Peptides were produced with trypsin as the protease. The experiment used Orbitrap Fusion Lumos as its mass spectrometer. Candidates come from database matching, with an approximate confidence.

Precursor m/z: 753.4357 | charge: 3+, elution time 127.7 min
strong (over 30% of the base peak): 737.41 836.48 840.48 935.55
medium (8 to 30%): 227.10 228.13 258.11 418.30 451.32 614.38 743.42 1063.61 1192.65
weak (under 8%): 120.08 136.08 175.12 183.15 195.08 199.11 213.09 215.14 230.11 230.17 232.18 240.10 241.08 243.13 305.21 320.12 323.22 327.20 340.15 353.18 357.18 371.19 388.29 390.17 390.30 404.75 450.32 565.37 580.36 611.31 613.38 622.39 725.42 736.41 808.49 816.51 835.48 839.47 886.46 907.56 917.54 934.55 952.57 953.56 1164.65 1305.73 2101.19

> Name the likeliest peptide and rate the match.
[TMTpro]-LFGDVVQELLPEYK[TMTpro] (prob. 99%)

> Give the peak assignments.
ion	m/z
imm(F)	120.08
imm(Y)	136.08
int. PE-CO	199.11
int. EL-CO	215.14
int. PE	227.10
int. VQ	228.13
int. QE-CO	230.11
int. QE-H2O	240.10
int. EL	243.13
int. QE	258.11
whole tag	305.21
int. FGD	320.12
int. VVQ	327.20
int. QEL-H2O	353.18
int. VQE	357.18
int. QEL	371.19
int. PEY	390.17
a1	390.30
b1	418.30
y1	451.32
b2	565.37
y2	614.38
b3	622.39
y3-H2O	725.42
b4	737.41
y3	743.42
a5	808.49
b5	836.48
y4	840.48
a6	907.56
b6-H2O	917.54
b6	935.55
y5	953.56
b7	1063.61
a8	1164.65
b8	1192.65
b9	1305.73

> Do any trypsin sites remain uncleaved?
Zero missed sites.

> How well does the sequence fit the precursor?
The calculated m/z comes out at 753.4358, for an error of -0.1 ppm.

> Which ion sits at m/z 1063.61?
It is b7 at m/z 1063.61: the first 7 residues (LFGDVVQ), charge 1+.

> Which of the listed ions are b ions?
b1, b2, b3, b4, b5, b6, b7, b8 and b9.